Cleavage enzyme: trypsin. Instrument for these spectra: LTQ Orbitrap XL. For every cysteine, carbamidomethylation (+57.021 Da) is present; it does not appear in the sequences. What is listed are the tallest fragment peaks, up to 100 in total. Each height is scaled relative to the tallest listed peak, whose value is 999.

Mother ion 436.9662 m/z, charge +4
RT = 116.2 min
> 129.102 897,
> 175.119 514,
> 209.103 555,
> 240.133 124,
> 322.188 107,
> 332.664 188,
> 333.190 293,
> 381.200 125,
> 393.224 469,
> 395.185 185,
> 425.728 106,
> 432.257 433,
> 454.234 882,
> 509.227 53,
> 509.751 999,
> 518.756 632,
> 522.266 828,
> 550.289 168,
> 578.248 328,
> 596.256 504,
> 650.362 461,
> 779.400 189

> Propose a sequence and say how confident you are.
{"AHWNSLEGAEKEAFR": "very high"}

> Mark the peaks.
{"y1": 175.119, "y2": 322.188, "y3": 393.224, "y4": 522.266, "y5": 650.362, "y6": 779.400, "y7^2": 425.728, "y8^2": 454.234, "y9^2": 518.756, "b2": 209.103, "b3": 395.185, "b4": 509.227, "b5": 596.256, "y6-H2O^2": 381.200, "y9-H2O^2": 509.751, "b5-H2O": 578.248}

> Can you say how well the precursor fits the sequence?
The deviation from the calculated m/z of 436.9655 is +1.6 ppm.

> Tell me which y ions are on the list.
y1, y2, y3, y4, y5, y6, y7, y8 and y9.

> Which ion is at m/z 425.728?
The ion observed at m/z 425.728 is y7^2. It represents the last 7 residues (AEKEAFR), charge 2+.